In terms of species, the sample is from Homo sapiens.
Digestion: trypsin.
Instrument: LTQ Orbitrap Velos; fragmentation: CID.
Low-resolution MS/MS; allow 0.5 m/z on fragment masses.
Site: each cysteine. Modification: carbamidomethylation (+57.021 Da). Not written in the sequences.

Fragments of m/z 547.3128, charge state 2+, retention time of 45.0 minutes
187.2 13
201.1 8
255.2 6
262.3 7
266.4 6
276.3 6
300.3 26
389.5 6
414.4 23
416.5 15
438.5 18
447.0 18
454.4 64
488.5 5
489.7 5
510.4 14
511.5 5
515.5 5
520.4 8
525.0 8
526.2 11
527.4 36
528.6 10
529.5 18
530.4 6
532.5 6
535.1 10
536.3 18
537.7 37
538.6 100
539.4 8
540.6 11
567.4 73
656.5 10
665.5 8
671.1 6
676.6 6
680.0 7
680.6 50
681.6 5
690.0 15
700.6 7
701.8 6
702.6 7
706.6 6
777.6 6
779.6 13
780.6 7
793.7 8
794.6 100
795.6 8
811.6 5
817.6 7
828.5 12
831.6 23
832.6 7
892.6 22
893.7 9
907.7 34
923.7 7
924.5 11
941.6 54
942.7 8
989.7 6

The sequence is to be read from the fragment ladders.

Precursor neutral mass is 1092.611 Da (m/z 547.3128, charge state 2+).

The y ions, taken from the C-terminus, build up from water plus a proton (19.018):
y2 266.4: +247.4 = possibly C(+57.02) + S
y4 438.5: +172.1 = possibly A + T, or D + G
y5 567.4: +128.9 = E
y6 680.6: +113.2 = L/I
y7 794.6: +114.0 = N
y8 907.7: +113.1 = L/I
How far from the last y ion to MH+? 185.9 = possibly W, or A + D, or E + G, or S + V

Here is the b series, read from the N-terminus and starting from a proton (1.007):
b? 187.2: +186.2 = possibly W, or A + D, or E + G, or S + V
b? 300.3: +113.1 = L/I
b? 414.4: +114.1 = N
b? 527.4: +113.0 = L/I
b? 656.5: +129.1 = E
b? 828.5: +172.0 = possibly A + T, or D + G
b? 941.6: +113.1 = L/I
Step from the last b ion to MH+ less water: 134.0 = an unresolved gap

That gives [gap 186.2]LNLE[gap 172.0]L[gap 134.0]; these steps do not settle the rest. Leu and Ile weigh the same, so both are written L.

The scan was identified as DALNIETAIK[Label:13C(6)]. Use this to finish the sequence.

186.2 = DA (calculated 186.064)
172.0 = TA (calculated 172.085)
134.0 = K[Label:13C(6)] (calculated 134.115)
Peptide mass: 1092.612 Da (calculated).

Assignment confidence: 0.99
Peak labels: 266.4 y2; 438.5 y4; 567.4 y5; 680.6 y6; 794.6 y7; 907.7 y8; 454.4 y8^2; 187.2 b2; 300.3 b3; 414.4 b4; 527.4 b5; 656.5 b6; 828.5 b8; 941.6 b9; 777.6 y7-17; 510.4 b5-17; 923.7 b9-18; 924.5 b9-17; 538.6 parent-18^2; 511.5 b5-17 M+1; 528.6 b5 M+1; 681.6 y6 M+1; 795.6 y7 M+1; 942.7 b9 M+1